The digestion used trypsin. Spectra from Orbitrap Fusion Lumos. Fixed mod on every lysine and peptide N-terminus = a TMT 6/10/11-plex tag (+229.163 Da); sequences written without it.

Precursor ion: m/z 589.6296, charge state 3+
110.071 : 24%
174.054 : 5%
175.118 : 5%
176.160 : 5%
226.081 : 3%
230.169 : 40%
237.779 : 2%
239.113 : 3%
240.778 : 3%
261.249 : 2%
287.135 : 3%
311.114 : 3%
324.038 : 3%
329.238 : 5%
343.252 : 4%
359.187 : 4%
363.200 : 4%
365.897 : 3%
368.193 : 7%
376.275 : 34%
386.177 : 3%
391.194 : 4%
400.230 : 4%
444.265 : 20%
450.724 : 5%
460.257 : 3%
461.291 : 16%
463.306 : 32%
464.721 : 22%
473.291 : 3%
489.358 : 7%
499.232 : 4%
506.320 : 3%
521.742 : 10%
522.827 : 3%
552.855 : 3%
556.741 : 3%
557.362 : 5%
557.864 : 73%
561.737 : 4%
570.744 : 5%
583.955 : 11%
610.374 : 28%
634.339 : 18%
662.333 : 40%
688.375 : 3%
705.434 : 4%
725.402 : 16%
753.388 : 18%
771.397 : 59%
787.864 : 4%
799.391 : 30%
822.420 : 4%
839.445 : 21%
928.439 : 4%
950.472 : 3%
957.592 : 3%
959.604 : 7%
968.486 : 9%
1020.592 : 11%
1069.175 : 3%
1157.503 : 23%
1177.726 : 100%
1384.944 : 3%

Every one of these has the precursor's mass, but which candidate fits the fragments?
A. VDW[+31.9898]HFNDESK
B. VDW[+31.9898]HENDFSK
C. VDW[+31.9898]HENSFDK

Answer: B, VDW[+31.9898]HENDFSK.

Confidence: highly likely
Ion assignments: 376.275 y1, 463.306 y2, 610.374 y3, 725.402 y4, 363.200 y4^2+, 839.445 y5, 968.486 y6, 329.238 b1, 444.265 b2, 662.333 b3, 799.391 b4, 928.439 b5, 464.721 b5^2+, 521.742 b6^2+, 1157.503 b7, 822.420 y5-NH3, 950.472 y6-H2O, 391.194 b4-H2O^2+, 570.744 b7-NH3^2+, 634.339 a3, 771.397 a4, 583.955 precursor-NH3^3+, 110.071 imm(H), 230.169 whole tag